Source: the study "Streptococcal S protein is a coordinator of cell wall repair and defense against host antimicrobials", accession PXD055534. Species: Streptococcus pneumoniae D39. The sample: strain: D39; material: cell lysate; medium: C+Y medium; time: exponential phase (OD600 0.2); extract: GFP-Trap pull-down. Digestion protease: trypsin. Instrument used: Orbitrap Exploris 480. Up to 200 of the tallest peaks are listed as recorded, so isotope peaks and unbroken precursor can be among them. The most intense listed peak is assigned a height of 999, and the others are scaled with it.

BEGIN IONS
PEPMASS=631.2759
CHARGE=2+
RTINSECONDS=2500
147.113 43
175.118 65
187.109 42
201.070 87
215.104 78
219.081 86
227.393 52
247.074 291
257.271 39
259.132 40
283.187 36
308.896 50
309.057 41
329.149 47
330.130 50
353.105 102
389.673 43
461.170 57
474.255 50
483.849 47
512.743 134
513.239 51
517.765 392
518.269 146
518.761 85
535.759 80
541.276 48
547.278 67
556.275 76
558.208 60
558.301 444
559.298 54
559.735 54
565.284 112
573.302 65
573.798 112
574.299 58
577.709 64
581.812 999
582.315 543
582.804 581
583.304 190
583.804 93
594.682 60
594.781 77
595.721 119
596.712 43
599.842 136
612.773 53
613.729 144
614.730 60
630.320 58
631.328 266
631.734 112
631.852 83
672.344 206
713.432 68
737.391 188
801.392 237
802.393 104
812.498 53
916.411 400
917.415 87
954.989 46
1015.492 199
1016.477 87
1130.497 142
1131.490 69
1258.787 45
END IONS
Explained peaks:
- 175.118: y1
- 219.081: a2
- 247.074: b2
- 330.130: internal DVD
- 461.170: b4
- 541.276: y5-17
- 558.301: y5
- 672.344: y6
- 801.392: y7
- 802.393: y7 isotope
- 916.411: y8
- 917.415: y8 isotope
- 1015.492: y9
- 1130.497: y10
- 1131.490: y10 isotope
Possible sequences:
1. MDVDENPNTAR: 0.99
PTMs: none
Calculated mass: 1260.5405 Da
Explained intensity: 28%
Residues the ladder does not order: P7-A10